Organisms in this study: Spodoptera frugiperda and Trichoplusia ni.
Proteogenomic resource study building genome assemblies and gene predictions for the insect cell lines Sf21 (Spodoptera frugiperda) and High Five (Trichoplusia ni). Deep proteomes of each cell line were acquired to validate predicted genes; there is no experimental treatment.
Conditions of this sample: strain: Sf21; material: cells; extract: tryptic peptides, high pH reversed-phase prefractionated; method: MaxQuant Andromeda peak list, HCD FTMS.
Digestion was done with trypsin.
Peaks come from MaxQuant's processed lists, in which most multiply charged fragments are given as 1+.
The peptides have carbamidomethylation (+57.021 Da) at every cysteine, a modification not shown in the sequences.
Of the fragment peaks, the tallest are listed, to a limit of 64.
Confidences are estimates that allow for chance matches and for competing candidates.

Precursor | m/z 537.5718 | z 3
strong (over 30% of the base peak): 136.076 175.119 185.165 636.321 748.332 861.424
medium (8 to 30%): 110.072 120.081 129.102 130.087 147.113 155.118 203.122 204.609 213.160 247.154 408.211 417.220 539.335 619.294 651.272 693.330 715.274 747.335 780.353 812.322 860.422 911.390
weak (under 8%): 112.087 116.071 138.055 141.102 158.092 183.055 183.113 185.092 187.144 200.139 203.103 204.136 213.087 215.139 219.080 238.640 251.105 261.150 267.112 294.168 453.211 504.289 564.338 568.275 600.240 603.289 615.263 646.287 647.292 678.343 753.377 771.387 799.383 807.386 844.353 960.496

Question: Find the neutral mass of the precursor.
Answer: M = (m/z − 1.00728) × 3 = 1609.694 Da.

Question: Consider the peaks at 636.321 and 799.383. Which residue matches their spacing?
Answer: Gap of 163.062 observed, consistent with residue mass 163.063 for tyrosine (Y).

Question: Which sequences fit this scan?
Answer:
1. RHNIDYPDM[Oxidation]YDR - 99%

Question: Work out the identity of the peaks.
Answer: [(110.072, "imm. H"), (112.087, "imm. R-NH3"), (136.076, "imm. Y"), (158.092, "y1-NH3+"), (175.119, "y1+"), (204.609, "b3++"), (261.150, "b4++"), (294.168, "b2+"), (408.211, "b3+"), (453.211, "y3+"), (600.240, "y4+"), (619.294, "b5-NH3+"), (636.321, "b5+"), (651.272, "y5-CH4SO+"), (715.274, "y5+"), (771.387, "a6+"), (799.383, "b6+"), (812.322, "y6+"), (911.390, "y7-CH4SO+")]

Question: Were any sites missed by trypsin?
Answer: Missed cleavage count: 1; located after R1.

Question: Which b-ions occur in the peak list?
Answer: b2, b3, b4, b5 and b6.